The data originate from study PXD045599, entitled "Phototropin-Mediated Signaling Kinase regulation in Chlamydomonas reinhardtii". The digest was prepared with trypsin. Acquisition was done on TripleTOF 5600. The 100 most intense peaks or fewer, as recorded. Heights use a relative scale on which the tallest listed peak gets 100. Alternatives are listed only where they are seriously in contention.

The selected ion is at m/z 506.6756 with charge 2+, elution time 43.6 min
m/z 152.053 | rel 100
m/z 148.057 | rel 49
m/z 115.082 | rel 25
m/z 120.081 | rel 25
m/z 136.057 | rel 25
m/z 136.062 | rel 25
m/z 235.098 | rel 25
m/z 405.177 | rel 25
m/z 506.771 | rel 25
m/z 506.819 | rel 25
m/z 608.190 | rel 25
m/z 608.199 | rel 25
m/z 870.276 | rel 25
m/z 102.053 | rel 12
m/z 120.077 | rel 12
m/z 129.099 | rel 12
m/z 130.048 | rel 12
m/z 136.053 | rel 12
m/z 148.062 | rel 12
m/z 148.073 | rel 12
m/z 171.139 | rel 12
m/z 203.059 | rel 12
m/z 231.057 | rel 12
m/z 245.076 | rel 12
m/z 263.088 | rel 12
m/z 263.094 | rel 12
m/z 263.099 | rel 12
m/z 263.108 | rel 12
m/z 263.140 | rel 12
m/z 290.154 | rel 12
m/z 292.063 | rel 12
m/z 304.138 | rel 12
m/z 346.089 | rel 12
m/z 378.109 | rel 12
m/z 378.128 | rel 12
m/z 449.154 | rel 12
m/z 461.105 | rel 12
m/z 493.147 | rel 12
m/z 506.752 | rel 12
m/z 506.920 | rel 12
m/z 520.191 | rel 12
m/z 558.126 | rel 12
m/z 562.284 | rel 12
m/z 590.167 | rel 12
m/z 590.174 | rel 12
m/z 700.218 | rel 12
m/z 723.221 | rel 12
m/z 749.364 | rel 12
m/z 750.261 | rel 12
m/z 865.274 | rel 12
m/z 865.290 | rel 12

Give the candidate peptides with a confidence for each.
AAFDDDDDE
Estimated probability: 99%

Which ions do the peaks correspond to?
120.081 = immonium F, 130.048 = y1-H2O, 148.062 = y1, 245.076 = y2-H2O, 263.088 = y2, 290.154 = b3, 346.089 = internal-DDD, 378.109 = y3, 405.177 = b4, 493.147 = y4, 590.167 = y5-H2O, 750.261 = b7, 865.290 = b8, 870.276 = y7

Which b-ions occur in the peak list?
b3, b4, b7 and b8.

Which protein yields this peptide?
MEKHLA domain-containing protein (CHLRE_03g186000v5, A0A2K3DY23), residues 328 to 336.

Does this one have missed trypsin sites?
The peptide contains none.